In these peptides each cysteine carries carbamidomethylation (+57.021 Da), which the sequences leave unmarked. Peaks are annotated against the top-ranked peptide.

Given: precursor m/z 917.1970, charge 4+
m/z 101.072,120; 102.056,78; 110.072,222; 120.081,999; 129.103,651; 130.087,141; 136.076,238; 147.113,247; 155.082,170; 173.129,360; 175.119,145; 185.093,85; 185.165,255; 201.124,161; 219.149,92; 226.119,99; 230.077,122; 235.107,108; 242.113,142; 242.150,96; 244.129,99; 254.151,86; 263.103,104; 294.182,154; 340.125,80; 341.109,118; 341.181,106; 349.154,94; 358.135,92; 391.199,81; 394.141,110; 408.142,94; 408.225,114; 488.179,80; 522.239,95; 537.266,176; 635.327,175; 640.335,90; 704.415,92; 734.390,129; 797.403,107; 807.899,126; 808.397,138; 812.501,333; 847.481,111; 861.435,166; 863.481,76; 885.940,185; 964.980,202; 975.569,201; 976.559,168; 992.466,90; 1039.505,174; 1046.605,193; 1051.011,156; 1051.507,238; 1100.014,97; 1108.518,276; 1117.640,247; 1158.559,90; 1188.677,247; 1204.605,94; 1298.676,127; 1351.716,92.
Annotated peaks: y1 +K = 147.11, y2 +F = 294.18, y3 +N = 408.23, y4 +E = 537.27, y14++ = 807.90, y16++ +GV = 885.94, y18++ +GT = 964.98, y20++ +GD = 1051.01, y21++ +N[Deamidated] = 1108.52, b6 = 734.39, b7 +I = 847.48, b11 = 1204.61, y1-H2O = 129.10, y1-NH3 = 130.09, y3-NH3 = 391.20, y21-NH3++ = 1100.01, a2 = 185.17, internal GGD = 230.08, internal QGGD = 358.14, internal DFM = 394.14, internal KDFM = 522.24, immonium Q = 101.07, immonium E = 102.06, immonium F = 120.08, immonium Y = 136.08, y14++ M+1 = 808.40, y20++ M+1 = 1051.51
Rank 1: VIKDFMIQGGDFVN[Deamidated]GDGTGVASIYRGPFADENFK
Match confidence: 0.90
Other candidates: none
Mods: deamidation on N14
Calculated mass: 3664.7508 Da
Precursor error: +2.2 ppm
Explained intensity: 51%
Bonds covered: 12 of 33
Protein: Peptidyl-prolyl cis-trans isomerase H (PPIH, O43447)
Position in protein: 68-101
Species: Homo sapiens
Neutral mass: 3664.759 Da

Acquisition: Sample from Homo sapiens. Conditions of this sample: material: peripheral blood mononuclear cells; treatment: untreated control; extract: nuclear proteins; method: Q Exactive LC-MS/MS. Proteolysis was carried out with trypsin. MS/MS fragmentation: HCD.